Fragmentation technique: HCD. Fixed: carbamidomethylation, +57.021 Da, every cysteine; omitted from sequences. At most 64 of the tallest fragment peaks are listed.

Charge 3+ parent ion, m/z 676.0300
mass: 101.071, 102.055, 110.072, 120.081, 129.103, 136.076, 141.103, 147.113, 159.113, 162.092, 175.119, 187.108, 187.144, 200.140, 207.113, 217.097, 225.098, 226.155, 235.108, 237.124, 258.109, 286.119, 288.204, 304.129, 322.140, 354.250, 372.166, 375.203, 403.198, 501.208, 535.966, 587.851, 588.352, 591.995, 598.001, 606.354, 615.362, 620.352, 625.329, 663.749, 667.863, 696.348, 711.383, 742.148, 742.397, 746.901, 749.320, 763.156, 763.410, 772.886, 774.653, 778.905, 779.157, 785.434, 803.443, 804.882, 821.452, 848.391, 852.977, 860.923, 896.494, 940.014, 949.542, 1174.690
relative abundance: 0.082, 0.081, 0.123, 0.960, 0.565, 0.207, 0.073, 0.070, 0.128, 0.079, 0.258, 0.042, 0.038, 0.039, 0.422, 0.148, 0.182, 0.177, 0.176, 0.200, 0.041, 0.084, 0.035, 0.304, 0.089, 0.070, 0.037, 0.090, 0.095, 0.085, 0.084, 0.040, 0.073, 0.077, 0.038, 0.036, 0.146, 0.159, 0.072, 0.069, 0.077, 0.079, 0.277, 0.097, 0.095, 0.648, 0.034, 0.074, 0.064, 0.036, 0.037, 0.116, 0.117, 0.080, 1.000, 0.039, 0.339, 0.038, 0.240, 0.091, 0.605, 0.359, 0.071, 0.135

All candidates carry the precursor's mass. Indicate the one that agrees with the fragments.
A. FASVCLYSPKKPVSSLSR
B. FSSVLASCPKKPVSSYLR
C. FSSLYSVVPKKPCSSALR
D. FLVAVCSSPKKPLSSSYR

Final answer: B, FSSVLASCPKKPVSSYLR. Number of matched b and y ions: 2 for A, 16 for B, 7 for C and 2 for D.

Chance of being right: 99%
Explained peaks:
120.08: immonium F
136.08: immonium Y
159.11: internal SV-CO
175.12: y1
187.11: internal SV
207.11: a2
217.10: b2-H2O
226.16: internal PK
235.11: b2
288.20: y2
304.13: b3-H2O
322.14: b3
354.25: internal PKK
403.20: b4-H2O
587.85: y10 2+
598.00: y16 3+
625.33: y5
667.86: y11 2+
711.38: y12 2+
746.90: y13 2+
803.44: y14 2+
821.45: y7
852.98: y15 2+
896.49: y16 2+
940.01: y17 2+
949.54: y8
1174.69: y10